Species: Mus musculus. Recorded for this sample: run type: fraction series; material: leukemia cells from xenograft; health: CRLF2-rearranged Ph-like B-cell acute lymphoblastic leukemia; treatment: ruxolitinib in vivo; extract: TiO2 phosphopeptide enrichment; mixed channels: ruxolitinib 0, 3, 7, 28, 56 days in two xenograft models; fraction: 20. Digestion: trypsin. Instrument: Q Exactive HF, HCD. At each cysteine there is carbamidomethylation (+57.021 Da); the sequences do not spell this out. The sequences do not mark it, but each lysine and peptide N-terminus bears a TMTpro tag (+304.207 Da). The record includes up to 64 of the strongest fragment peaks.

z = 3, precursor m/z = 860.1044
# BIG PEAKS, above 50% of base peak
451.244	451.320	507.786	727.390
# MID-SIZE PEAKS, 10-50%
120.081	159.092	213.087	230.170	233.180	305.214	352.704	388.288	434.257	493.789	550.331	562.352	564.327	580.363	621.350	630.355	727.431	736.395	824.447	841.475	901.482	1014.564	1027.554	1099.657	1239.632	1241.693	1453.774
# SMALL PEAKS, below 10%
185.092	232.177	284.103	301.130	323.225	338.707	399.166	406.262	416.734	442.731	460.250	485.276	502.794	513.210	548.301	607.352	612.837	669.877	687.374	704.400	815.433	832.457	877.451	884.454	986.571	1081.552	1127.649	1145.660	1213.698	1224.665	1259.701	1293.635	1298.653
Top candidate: ENRQS[+79.9663]IINPDWNFEK
Probability correct: 0.99
Mass error: +1.5 ppm
Cleavages seen: 10 of 14
Order not fixed by the main ion series: S5-N8, P9-D10
Assignments: {"immonium F": 120.081, "immonium W": 159.092, "PD-28 internal": 185.092, "PD internal": 213.087, "WN internal": 301.130, "intact tag": 305.214, "b3^2+": 352.704, "PDW internal": 399.166, "a1": 406.262, "b4^2+": 416.734, "b1": 434.257, "b5-98^2+": 451.244, "y1": 451.320, "b6-98^2+": 507.786, "NPDW internal": 513.210, "b2": 548.301, "y2-18": 562.352, "b7-98^2+": 564.327, "y2": 580.363, "b8-98^2+": 621.350, "b9-98^2+": 669.877, "b3-17": 687.374, "b3": 704.400, "b10-98^2+": 727.390, "y3": 727.431, "b4-17": 815.433, "y4-17": 824.447, "b4": 832.457, "y4": 841.475, "b12-98^2+": 877.451, "b5-98": 901.482, "b6-98": 1014.564, "y5": 1027.554, "b7-98": 1127.649, "y7": 1239.632, "b8-98": 1241.693, "b10-98": 1453.774}